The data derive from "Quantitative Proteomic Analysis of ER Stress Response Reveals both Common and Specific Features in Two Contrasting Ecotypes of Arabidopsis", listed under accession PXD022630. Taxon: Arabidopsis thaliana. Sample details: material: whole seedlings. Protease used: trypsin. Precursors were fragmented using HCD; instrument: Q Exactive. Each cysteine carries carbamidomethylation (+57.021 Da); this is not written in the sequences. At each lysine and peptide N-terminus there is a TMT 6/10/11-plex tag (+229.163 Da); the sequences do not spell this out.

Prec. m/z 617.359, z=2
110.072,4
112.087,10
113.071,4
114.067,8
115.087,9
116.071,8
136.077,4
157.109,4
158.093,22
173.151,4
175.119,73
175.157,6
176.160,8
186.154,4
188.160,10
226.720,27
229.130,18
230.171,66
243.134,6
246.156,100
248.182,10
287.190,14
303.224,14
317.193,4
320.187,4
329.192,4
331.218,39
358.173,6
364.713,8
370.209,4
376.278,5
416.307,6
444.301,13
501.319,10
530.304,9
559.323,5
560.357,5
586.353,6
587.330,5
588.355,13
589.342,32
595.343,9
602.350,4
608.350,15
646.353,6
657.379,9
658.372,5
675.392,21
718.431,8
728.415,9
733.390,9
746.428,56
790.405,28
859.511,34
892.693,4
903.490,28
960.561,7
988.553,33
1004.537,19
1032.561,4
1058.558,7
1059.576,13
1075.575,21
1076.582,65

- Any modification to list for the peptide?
  No, none.

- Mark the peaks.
  immonium R-NH3 (112.09), y1-H2O (157.11), y1-NH3 (158.09), y1 (175.12), y2-NH3 (229.13), whole tag (230.17), int LE (243.13), y2 (246.16), a1 (303.22), b1 (331.22), y3-NH3 (358.17), a2 (416.31), b2 (444.30), b3 (501.32), y5 (559.32), a4 (560.36), b4 (588.36), precursor-H2O 2+ (608.35), y6 (646.35), b5-H2O (657.38), b5-H2O isotope (658.37), b5 (675.39), a6 (718.43), b6-H2O (728.42), y7 (733.39), b6 (746.43), y8 (790.41), b7 (859.51), y9 (903.49), a8 (960.56), b8 (988.55), b9 (1059.58)

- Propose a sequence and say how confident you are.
  TLGSSALEAR 99%

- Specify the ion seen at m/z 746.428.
  m/z 746.428 = b6; the first 6 residues (TLGSSA), charge 1+.

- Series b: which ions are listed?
  b1, b2, b3, b4, b5, b6, b7, b8 and b9.